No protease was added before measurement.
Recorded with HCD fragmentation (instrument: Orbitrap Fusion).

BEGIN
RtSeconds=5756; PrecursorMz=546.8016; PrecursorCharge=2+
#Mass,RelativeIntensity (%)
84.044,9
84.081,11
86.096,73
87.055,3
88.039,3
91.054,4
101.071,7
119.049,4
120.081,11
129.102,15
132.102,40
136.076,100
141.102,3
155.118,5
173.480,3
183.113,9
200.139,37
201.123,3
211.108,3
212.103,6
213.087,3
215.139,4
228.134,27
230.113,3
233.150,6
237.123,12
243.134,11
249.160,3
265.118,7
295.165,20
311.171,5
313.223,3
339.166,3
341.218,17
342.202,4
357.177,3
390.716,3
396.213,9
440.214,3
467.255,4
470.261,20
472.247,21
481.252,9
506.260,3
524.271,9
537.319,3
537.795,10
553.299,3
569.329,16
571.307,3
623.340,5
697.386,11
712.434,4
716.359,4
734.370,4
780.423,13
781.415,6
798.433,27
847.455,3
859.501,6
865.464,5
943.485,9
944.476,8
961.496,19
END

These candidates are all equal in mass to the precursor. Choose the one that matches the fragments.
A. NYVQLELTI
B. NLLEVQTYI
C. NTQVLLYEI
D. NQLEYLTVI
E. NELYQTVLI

NLLEVQTYI, option B.

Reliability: 0.99
Fragment matches: 132.102 y1, 295.165 y2, 396.213 y3, 524.271 y4, 623.340 y5, 865.464 y7, 228.134 b2, 341.218 b3, 470.261 b4, 569.329 b5, 697.386 b6, 798.433 b7, 961.496 b8, 506.260 y4-H2O, 734.370 y6-H2O, 847.455 y7-H2O, 211.108 b2-NH3, 780.423 b7-H2O, 781.415 b7-NH3, 943.485 b8-H2O, 944.476 b8-NH3, 87.055 a1, 200.139 a2, 313.223 a3, 537.795 parent-H2O(2+), 212.103 int(QT-H2O), 215.139 int(LE-CO), 230.113 int(QT), 237.123 int(TY-CO), 243.134 int(LE), 265.118 int(TY), 339.166 int(EVQ-H2O), 342.202 int(LEV), 357.177 int(EVQ), 84.044 E-H2O immonium, 86.096 L/I immonium, 101.071 Q immonium, 136.076 Y immonium